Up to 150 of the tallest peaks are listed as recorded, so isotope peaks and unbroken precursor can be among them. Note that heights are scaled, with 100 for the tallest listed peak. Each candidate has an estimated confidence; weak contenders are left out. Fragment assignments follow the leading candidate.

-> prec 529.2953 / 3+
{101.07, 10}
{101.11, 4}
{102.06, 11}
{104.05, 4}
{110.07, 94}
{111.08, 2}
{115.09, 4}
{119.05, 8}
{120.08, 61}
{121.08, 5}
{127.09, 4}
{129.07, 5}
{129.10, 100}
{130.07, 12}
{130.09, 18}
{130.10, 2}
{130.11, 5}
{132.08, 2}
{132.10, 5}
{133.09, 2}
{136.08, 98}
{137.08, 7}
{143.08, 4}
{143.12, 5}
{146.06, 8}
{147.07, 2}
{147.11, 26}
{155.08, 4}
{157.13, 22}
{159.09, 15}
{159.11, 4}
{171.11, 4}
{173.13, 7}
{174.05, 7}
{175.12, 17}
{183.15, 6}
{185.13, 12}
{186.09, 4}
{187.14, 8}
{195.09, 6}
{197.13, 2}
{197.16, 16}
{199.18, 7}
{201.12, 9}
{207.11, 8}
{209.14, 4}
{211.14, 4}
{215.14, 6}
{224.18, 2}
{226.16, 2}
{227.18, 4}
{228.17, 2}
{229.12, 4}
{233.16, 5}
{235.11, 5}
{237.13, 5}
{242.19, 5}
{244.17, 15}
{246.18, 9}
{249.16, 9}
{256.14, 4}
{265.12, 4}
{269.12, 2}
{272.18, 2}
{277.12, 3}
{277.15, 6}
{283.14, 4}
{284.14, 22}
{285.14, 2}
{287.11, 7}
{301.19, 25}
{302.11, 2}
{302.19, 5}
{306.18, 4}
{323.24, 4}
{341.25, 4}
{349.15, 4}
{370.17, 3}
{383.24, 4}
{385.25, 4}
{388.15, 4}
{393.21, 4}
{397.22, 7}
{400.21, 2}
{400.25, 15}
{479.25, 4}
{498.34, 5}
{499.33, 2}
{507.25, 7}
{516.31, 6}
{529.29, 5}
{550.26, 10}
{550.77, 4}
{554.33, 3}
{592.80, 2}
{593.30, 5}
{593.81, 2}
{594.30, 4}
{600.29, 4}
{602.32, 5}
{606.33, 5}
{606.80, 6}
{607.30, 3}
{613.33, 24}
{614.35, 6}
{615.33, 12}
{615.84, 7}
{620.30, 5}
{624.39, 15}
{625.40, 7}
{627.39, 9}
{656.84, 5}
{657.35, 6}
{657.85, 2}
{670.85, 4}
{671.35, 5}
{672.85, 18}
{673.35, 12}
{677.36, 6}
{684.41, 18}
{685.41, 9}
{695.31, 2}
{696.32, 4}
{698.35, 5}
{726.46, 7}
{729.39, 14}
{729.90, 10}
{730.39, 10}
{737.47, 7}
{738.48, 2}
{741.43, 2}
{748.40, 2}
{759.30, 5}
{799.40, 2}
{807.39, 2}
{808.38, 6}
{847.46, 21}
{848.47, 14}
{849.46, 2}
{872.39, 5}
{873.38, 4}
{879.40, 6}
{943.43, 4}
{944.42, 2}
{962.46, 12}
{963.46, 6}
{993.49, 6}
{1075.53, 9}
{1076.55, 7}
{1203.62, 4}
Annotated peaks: y1 = 147.11, y2 = 246.18, y3 = 383.24, y10++ = 615.33, y11++ = 672.85, y12++ = 729.39, b2 = 242.19, b10++ = 602.32, b11++ = 670.85, y1-H2O = 129.10, y1-NH3 = 130.09, y2-H2O = 228.17, y10-H2O++ = 606.33, b2-H2O = 224.18, a1 = 101.11, precursor+++ = 529.29, immonium E = 102.06, immonium H = 110.07, immonium Y = 136.08, immonium H iso1 = 111.08, immonium Y iso1 = 137.08, y10++ iso1 = 615.84, b11++ iso1 = 671.35, y11++ iso1 = 673.35, y12++ iso1 = 729.90
Sequence: KLN[Deamidated]GIRDELYHVK
Estimated confidence: 0.65

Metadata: Sample: Drosophila melanogaster. Proteolytic enzyme: trypsin. The instrument was Q Exactive, and the fragmentation method was HCD.